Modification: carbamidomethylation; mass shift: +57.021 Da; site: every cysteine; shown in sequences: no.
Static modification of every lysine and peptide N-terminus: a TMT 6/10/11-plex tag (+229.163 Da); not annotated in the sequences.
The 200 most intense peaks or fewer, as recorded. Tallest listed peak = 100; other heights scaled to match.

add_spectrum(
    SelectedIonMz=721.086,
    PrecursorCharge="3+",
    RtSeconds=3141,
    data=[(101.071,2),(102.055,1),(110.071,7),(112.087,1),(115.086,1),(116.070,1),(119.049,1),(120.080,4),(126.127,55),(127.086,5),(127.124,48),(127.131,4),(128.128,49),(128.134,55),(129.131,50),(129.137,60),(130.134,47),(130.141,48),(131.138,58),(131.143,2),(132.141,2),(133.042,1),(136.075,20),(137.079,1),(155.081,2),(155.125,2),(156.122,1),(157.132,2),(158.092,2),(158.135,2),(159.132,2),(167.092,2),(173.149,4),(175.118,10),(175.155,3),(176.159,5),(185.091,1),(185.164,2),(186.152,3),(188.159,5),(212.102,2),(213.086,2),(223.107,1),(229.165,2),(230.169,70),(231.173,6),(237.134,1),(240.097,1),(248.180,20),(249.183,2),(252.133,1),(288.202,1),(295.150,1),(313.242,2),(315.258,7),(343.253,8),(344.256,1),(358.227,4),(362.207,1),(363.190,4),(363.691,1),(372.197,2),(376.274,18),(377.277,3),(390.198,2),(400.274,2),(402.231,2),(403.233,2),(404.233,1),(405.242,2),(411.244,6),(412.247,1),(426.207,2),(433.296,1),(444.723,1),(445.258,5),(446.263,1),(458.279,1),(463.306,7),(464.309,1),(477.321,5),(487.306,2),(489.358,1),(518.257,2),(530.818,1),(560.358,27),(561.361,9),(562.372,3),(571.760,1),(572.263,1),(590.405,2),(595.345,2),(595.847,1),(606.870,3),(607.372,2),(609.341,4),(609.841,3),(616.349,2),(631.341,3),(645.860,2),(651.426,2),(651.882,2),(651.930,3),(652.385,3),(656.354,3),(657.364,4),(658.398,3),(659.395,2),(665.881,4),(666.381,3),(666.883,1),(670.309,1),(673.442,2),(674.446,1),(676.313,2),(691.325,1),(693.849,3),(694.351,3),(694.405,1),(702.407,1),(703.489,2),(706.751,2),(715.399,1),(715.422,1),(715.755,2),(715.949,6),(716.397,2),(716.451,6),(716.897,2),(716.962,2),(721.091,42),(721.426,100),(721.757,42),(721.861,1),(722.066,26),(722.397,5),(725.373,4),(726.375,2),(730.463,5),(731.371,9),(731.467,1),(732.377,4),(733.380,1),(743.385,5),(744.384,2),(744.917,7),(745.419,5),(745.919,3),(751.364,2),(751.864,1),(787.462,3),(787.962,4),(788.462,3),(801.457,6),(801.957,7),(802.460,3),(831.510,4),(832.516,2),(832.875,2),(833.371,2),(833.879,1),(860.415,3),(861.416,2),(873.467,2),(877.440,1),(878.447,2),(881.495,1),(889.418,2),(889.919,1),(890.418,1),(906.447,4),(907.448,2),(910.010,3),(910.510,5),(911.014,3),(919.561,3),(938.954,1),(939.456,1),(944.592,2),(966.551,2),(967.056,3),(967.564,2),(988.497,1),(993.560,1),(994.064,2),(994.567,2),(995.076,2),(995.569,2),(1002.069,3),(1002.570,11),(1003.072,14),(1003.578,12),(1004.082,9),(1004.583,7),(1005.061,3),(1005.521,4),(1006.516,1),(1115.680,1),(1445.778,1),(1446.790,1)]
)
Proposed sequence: IGSEDEKLTGLPSK (highly likely, 90%)
Calculated monoisotopic mass: 2160.2610 Da
Matched intensity: 70%
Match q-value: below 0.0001
Order not shown by the fragments: none
Interpreted peaks: Imm-E at 102.055 | reporter at 126.127 | reporter at 127.124 | reporter at 127.131 | reporter at 128.128 | reporter at 128.134 | reporter at 129.131 | reporter at 129.137 | reporter at 130.134 | reporter at 130.141 | reporter at 131.138 | reporter at 131.143 | reporter 13C at 132.141 | intact tag at 230.169 | intact tag 13C at 231.173 | a1+ at 315.258 | b1+ at 343.253 | b1+ 13C at 344.256 | y1+ at 376.274 | y1+ 13C at 377.277 | b2+ at 400.274 | y2+ at 463.306 | y2+ 13C at 464.309 | b3+ at 487.306 | y3+ at 560.358 | y3+ 13C at 561.361 | b7++ at 609.341 | b7++ 13C at 609.841 | b4+ at 616.349 | y8++ at 651.426 | y8++ 13C at 651.930 | b8-NH3++ at 657.364 | b8++ at 665.881 | b8++ 13C at 666.381 | b8++ 13C2 at 666.883 | y4+ at 673.442 | y4+ 13C at 674.446 | p-NH3+++ at 715.422 | p-NH3+++ 13C at 715.755 | y9++ at 715.949 | y9++ 13C at 716.451 | p+++ at 721.091 | p+++ 13C at 721.426 | p+++ 13C2 at 721.757 | y5+ at 730.463 | b5+ at 731.371 | y5+ 13C at 731.467 | b5+ 13C at 732.377 | b5+ 13C2 at 733.380 | b10++ at 744.917 | b10++ 13C at 745.419 | b10++ 13C2 at 745.919 | b11++ at 801.457 | b11++ 13C at 801.957 | b11++ 13C2 at 802.460 | y6+ at 831.510 | y6+ 13C at 832.516 | b6+ at 860.415 | b6+ 13C at 861.416 | y12++ at 881.495 | y13++ at 910.010 | y13++ 13C at 910.510 | y13++ 13C2 at 911.014 | y7+ at 944.592

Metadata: The origin of the sample is Mus musculus. The enzyme used for digestion was trypsin. Acquired on Q Exactive Plus with HCD.